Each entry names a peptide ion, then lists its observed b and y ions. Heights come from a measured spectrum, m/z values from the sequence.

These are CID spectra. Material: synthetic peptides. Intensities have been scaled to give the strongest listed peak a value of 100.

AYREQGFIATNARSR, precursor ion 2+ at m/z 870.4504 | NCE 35
[391.209,8] [b3]
[520.251,17] [b4]
[675.350,8] [y12++]
[739.879,25] [b13++]
[775.417,17] [y7]
[783.395,100] [b14++]
[852.400,100] [b7]
[965.484,8] [b8]
[1036.521,8] [b9]
[1220.649,8] [y11]
[1251.612,8] [b11]
[1478.750,8] [b13]

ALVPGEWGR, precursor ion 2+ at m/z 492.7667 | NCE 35
[185.128,17] [b2]
[284.197,32] [b3]
[351.172,32] [y6++]
[400.706,21] [y7++]
[604.284,1] [y5]
[701.337,100] [y6]
[800.405,5] [y7]

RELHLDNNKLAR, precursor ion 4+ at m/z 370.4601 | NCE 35
[143.579,1] [b2++]
[175.119,18] [y1]
[180.124,13] [y3++]
[200.121,2] [b3++]
[201.131,3] [y5+++]
[217.131,3] [b5+++]
[239.145,3] [y6+++]
[244.171,8] [y4++]
[246.156,57] [y2]
[268.651,49] [b4++]
[277.487,2] [y7+++]
[286.151,42] [b2]
[293.487,7] [b7+++]
[301.193,5] [y5++]
[315.182,6] [y8+++]
[325.193,14] [b5++]
[331.502,3] [b8+++]
[358.214,27] [y6++]
[359.240,100] [y3]
[360.868,19] [y9+++]
[374.200,2] [b9+++]
[382.706,40] [b6++]
[398.563,57] [y10+++]
[399.235,43] [b3]
[411.895,36] [b10+++]
[415.728,41] [y7++]
[435.574,9] [b11+++]
[439.728,33] [b7++]
[441.577,20] [y11+++]
[472.270,86] [y8++]
[487.335,9] [y4]
[496.749,33] [b8++]
[536.294,26] [b4]
[540.799,7] [y9++]
[560.797,21] [b9++]
[597.341,1] [y10++]
[649.378,5] [b5]
[764.405,1] [b6]

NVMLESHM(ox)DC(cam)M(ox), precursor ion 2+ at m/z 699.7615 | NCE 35
[214.119,10] [b2]
[326.084,23] [y2]
[345.159,53] [b3]
[441.111,16] [y3]
[458.243,20] [b4]
[479.710,8] [b8++]
[527.686,8] [y8++]
[537.223,7] [b9++]
[587.286,26] [b5]
[588.146,28] [y4]
[593.206,100] [y9++]
[617.238,10] [b10++]
[642.740,30] [y10++]
[674.318,19] [b6]
[725.205,41] [y5]
[811.377,7] [b7]
[812.237,64] [y6]
[941.280,71] [y7]
[958.412,6] [b8]
[1054.364,58] [y8]
[1073.439,44] [b9]
[1185.404,42] [y9]
[1233.470,47] [b10]